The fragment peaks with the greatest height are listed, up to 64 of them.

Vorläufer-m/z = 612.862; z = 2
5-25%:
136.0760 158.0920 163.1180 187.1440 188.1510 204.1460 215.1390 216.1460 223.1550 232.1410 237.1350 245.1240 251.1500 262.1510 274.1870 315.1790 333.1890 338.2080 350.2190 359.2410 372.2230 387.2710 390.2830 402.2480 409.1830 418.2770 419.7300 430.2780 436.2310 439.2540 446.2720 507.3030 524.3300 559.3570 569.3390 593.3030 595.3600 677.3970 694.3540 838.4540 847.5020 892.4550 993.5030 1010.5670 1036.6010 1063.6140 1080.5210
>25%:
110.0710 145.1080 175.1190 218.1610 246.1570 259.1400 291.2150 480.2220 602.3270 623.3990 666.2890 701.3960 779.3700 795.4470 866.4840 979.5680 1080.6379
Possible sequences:
* [iTRAQ4plex]-TLAGDVHIVR: 99%
Mods: an iTRAQ 4-plex tag on the N-terminus
Elemental formula: C51[13C]3H93N16[15N]O15
Calculated mass: 1223.7108 Da
Bond coverage: 8 of 9
Protein: Vacuolar protein sorting-associated protein 29 (Vps29, Q9QZ88)
Precursor neutral mass: 1223.709 Da
Marked peaks:
imm(H)	110.07
intact tag	145.11
y1-NH3	158.09
y1	175.12
a1	218.16
int(HI-CO)	223.16
int(VH)	237.14
b1	246.16
int(HI)	251.15
y2	274.19
int(VHI)	350.22
b2	359.24
y3	387.27
int(GDVH)	409.18
b7++	419.73
b3	430.28
y4-NH3	507.30
y4	524.33
b5	602.33
y5	623.40
b6	701.40
y7	795.45
b7	838.45
y8	866.48
y9	979.57

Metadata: Sample species: Mus musculus. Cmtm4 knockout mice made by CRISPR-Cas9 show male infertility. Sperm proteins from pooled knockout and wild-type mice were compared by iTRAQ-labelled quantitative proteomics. The protease used was trypsin. MS/MS acquired on Q Exactive.